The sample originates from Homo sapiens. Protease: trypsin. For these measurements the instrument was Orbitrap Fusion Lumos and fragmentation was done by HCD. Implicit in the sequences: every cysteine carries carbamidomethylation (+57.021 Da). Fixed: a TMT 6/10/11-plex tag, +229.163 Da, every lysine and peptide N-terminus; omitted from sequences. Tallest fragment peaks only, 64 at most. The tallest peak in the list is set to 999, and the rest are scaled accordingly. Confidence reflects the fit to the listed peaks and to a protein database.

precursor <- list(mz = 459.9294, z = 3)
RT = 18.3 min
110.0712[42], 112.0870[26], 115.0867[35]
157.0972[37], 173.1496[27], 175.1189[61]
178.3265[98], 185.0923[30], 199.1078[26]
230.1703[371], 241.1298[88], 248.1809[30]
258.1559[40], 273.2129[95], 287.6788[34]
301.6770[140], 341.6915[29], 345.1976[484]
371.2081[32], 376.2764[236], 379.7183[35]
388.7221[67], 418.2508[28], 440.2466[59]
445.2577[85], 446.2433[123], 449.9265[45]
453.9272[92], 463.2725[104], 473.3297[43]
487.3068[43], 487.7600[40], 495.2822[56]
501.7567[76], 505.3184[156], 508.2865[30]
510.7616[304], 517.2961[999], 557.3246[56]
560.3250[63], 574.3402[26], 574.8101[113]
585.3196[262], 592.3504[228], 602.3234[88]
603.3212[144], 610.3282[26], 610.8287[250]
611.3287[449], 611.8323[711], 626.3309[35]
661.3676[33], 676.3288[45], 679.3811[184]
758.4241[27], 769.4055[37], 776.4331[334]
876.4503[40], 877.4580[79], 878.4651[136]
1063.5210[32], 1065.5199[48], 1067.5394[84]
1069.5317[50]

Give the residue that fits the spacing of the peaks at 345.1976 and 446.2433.
It works out to 101.0457, which fits threonine (T) (residue mass 101.0477).

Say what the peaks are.
- Imm-R-17, 112.0870
- int(PS-28), 157.0972
- int(PS), 185.0923
- intact tag, 230.1703
- int(TR), 258.1559
- b3^2, 301.6770
- b4-17^2, 341.6915
- b1, 345.1976
- y1, 376.2764
- y5-18^2, 379.7183
- y5^2, 388.7221
- a2, 418.2508
- b2, 446.2433
- parent-18^3, 453.9272
- y2-18, 487.3068
- b7^2, 501.7567
- y2, 505.3184
- y7-18^2, 508.2865
- y7^2, 517.2961
- y3-18, 574.3402
- b3-17, 585.3196
- y3, 592.3504
- y4-18, 661.3676
- y4, 679.3811
- y5-18, 758.4241
- b5-17, 769.4055
- y5, 776.4331

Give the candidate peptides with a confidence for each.
* DTRPSSEK	0.99

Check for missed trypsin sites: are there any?
No, none.